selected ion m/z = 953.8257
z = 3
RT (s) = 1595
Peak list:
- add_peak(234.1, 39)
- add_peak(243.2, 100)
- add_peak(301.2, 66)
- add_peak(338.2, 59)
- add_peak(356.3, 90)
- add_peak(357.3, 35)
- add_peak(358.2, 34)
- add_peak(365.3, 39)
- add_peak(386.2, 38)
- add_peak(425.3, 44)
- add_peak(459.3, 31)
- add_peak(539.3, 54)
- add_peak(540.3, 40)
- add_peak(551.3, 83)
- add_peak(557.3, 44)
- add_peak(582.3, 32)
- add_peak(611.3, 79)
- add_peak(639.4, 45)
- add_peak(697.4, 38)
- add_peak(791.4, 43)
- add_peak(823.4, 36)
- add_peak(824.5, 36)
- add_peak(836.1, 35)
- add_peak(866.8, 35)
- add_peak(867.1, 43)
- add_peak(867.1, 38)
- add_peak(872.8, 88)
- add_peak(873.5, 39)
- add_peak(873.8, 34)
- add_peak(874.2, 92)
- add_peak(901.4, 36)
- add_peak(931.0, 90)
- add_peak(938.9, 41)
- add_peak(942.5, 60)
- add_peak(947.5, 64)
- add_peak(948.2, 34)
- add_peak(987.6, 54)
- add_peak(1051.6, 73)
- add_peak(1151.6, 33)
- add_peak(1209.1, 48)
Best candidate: EILSNAEELEQVVQLVGK(+58.01)SALSDSDK
Chance of being right: 0.35
Alternative assignments: something unlisted [0.65]
Assigned peaks:
243.2: b_2
356.3: b_3
551.3: y_5
557.3: b_5
866.8: y_16 2+
873.5: y_24 3+
931.0: y_17 2+
948.2: p-H2O 3+
987.6: y_18 2+
1209.1: y_22 2+

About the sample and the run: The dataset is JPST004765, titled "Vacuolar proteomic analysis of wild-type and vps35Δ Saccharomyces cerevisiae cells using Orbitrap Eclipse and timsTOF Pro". The sample derives from Saccharomyces cerevisiae. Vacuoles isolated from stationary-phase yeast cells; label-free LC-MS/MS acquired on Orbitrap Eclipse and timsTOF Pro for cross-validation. The sample: strain: BY4741; material: isolated vacuoles; genotype: vps35 deletion; time: stationary phase. Protease for the digest: trypsin. Fragment tolerance: 0.5 m/z.